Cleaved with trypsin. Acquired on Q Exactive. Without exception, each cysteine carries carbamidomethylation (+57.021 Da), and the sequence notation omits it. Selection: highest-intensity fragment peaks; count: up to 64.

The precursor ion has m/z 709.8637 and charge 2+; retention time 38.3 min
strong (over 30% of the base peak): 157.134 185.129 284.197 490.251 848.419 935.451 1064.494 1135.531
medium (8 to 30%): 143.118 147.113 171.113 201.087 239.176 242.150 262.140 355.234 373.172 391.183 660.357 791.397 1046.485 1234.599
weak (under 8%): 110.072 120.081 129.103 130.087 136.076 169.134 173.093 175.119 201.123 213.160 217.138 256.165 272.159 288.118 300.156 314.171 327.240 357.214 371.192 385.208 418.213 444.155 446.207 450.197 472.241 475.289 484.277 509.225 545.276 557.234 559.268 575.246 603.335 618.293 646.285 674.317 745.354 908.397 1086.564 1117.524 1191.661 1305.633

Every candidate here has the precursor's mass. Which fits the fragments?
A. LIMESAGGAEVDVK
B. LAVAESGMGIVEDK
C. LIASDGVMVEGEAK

The answer is B. Looking at matched b and y ions, we get 3 for A, 17 for B and 2 for C.

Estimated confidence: 99%
Peak assignments: y1 = 147.113, y2 = 262.140, y3 = 391.183, y4 = 490.251, y5 = 603.335, y6 = 660.357, y7 = 791.397, y8 = 848.419, y9 = 935.451, y10 = 1064.494, y11 = 1135.531, y12 = 1234.599, y13 = 1305.633, b2 = 185.129, b3 = 284.197, b4 = 355.234, b5 = 484.277, y1-H2O = 129.103, y1-NH3 = 130.087, y3-H2O = 373.172, y4-H2O = 472.241, y10-H2O = 1046.485, y11-H2O = 1117.524, y11-H2O(2+) = 559.268, a2 = 157.134, a4 = 327.240, internal-AV-CO = 143.118, internal-AV = 171.113, internal-AE-CO = 173.093, internal-AE = 201.087, internal-IV = 213.160, internal-AVA = 242.150, internal-AES = 288.118, internal-VAE = 300.156, internal-AVAE = 371.192